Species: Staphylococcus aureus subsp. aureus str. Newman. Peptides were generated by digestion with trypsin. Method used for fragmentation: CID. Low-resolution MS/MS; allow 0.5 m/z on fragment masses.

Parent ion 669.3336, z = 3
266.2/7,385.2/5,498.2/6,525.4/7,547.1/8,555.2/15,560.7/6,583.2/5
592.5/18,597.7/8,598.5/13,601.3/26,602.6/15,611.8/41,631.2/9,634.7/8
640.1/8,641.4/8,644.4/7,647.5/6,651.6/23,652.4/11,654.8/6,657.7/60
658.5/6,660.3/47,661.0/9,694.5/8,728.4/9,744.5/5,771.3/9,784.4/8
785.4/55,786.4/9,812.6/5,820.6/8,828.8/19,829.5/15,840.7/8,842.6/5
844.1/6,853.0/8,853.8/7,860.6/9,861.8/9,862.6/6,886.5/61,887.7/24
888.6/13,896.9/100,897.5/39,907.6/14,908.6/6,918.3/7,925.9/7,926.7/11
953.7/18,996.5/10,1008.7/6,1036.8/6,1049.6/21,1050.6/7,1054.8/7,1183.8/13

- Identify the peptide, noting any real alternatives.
  NVK[Label:13C(6)15N(2)]DK[Label:13C(6)15N(2)]INEYTGSNNEEK[Label:13C(6)15N(2)]
ID confidence: very strong, 99%

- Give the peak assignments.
  728.4: y6, 785.4: y7, 886.5: y8, 1049.6: y9, 525.4: y9^2+, 771.3: y13^2+, 896.9: y15^2+, 598.5: y15^3+, 601.3: b5, 611.8: b10^2+, 640.1: b11^2+, 926.7: b16^2+, 266.2: y2-18, 694.5: y12-18^2+, 602.6: b10-18^2+, 853.0: b15-18^2+, 786.4: y7 isotope, 1050.6: y9 isotope